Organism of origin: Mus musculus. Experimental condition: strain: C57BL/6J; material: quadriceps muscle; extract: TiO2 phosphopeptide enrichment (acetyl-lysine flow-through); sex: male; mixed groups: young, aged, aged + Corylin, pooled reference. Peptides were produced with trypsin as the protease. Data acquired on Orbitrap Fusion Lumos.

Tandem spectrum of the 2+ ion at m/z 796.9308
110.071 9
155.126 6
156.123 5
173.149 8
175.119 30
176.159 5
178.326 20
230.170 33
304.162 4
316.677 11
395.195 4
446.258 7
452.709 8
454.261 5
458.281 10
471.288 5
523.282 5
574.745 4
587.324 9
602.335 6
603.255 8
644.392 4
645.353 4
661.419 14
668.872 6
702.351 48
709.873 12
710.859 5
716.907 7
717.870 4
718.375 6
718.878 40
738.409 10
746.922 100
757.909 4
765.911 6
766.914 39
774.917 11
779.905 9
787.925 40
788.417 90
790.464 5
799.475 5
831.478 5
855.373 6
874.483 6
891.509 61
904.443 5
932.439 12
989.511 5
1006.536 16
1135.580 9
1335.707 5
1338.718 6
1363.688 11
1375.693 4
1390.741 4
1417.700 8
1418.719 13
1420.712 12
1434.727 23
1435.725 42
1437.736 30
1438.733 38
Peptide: (tmt)-K(succ)EDTEK(tmt)ER
Assignment confidence: 0.90
Mods: a TMT 6/10/11-plex tag on the N-terminus, succinylation on K1 and a TMT 6/10/11-plex tag on K6
Formula: C61[13C]8H115N15[15N]2O25
Precursor mass error: +0.7 ppm
Backbone bonds with an ion: 7 of 7
Precursor neutral mass: 1591.847 Da
Order not fixed by the main ion series: none
Peak annotations: {"y1": 175.119, "cleaved tag": 230.170, "y2": 304.162, "y5^2+": 446.258, "b1": 458.281, "b2": 587.324, "y3-17": 644.392, "b6^2+": 645.353, "y3": 661.419, "b3": 702.351, "b7^2+": 709.873, "p-18^2+": 787.925, "p-17^2+": 788.417, "y4": 790.464, "y5-17": 874.483, "y5": 891.509, "a5": 904.443, "b5": 932.439, "y6-17": 989.511, "y6": 1006.536, "y7": 1135.580}